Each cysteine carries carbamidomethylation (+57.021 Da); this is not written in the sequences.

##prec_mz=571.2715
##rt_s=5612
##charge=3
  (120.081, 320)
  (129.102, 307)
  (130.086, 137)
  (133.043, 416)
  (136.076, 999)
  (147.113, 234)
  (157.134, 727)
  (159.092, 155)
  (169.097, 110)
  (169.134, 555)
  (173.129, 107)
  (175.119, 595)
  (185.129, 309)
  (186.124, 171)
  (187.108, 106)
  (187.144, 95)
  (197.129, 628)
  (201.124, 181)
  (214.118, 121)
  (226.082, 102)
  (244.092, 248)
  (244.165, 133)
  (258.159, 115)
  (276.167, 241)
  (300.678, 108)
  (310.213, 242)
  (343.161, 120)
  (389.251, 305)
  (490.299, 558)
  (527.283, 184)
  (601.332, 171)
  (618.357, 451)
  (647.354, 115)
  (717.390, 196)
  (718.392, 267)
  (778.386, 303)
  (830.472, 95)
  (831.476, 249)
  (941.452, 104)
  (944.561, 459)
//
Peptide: AIENVEDYCQTLTR
Confidence in the match: very high
PTMs: only the fixed ones; Intensity explained: 57%; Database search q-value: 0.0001; Precursor neutral mass: 1710.793 Da
Ions assigned: 175.12 = y1; 276.17 = y2; 389.25 = y3; 490.30 = y4; 618.36 = y5; 778.39 = y6; 941.45 = y7; 185.13 = b2; 527.28 = b5; 258.16 = y2-H2O; 186.12 = y3-H2O(2+); 601.33 = y5-NH3; 300.68 = y5-H2O(2+); 157.13 = a2; 214.12 = internal NV; 226.08 = internal EN-H2O; 244.09 = internal EN; 343.16 = internal ENV; 133.04 = imm(C(cam)); 136.08 = imm(Y)

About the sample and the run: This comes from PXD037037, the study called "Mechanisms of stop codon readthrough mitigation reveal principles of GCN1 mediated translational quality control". Species in the dataset: Caenorhabditis elegans and Homo sapiens. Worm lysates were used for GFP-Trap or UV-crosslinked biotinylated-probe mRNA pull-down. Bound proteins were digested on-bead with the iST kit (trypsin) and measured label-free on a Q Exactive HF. The enzyme used for digestion was trypsin. MS instrument: Q Exactive HF | fragmentation: HCD.